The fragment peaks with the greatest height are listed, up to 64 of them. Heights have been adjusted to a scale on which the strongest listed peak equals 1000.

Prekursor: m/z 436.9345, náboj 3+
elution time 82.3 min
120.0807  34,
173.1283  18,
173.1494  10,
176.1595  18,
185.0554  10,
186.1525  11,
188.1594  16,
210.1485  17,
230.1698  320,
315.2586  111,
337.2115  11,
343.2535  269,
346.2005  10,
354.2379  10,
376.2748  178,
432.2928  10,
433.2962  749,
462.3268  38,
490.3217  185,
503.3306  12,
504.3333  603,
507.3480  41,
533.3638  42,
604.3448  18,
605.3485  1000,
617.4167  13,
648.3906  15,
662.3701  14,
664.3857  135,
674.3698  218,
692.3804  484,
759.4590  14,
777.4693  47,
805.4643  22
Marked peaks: [(120.0807, "imm F"), (230.1698, "intact tag"), (315.2586, "a1"), (343.2535, "b1"), (376.2748, "y1"), (433.2962, "y2"), (462.3268, "a2"), (490.3217, "b2"), (504.3333, "y3"), (605.3485, "b3"), (617.4167, "y4"), (664.3857, "a4"), (674.3698, "b4-18"), (692.3804, "b4"), (777.4693, "a5"), (805.4643, "b5")]
Assignment: (+229.16)-LFDSIAGK(+229.16)
Certainty: 0.99
Alternative assignments: n/a
Chemical formula: C55[13C]8H103N11[15N]2O16
Share of listed intensity explained: 94%
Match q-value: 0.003
Species: Drosophila melanogaster

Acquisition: Taxon: Drosophila melanogaster. Proteolysis was carried out with trypsin. Spectra from Orbitrap Fusion, fragmentation method HCD.